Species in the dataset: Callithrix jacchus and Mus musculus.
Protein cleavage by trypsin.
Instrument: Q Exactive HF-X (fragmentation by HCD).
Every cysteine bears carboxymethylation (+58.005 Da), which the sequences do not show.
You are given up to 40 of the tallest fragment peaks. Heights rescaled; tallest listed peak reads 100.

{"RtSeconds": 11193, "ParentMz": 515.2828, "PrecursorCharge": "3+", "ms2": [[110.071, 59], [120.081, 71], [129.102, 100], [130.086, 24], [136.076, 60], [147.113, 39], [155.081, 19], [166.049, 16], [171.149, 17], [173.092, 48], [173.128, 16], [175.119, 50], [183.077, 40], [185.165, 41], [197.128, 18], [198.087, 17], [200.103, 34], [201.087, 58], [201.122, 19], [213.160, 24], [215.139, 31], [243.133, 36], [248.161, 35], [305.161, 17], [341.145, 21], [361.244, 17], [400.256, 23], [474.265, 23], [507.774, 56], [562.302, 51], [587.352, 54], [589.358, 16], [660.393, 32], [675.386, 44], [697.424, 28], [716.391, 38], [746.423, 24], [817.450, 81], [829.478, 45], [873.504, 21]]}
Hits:
  AQEDKVNVADILTK (very high)
PTMs: none; Elemental formula: C66H114N18O24; Mass error: +0.8 ppm; Bonds covered: 7 of 13; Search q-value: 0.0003; Measured neutral mass: 1542.827 Da; Stretches of unproven order: A1-Q2, E3-V6, N7-V8, D10-I11
Fragment ions: 129.102: y1-H2O; 130.086: y1-NH3; 147.113: y1; 183.077: b2-NH3; 200.103: b2; 248.161: y2; 361.244: y3; 589.358: y5; 660.393: y6; 873.504: y8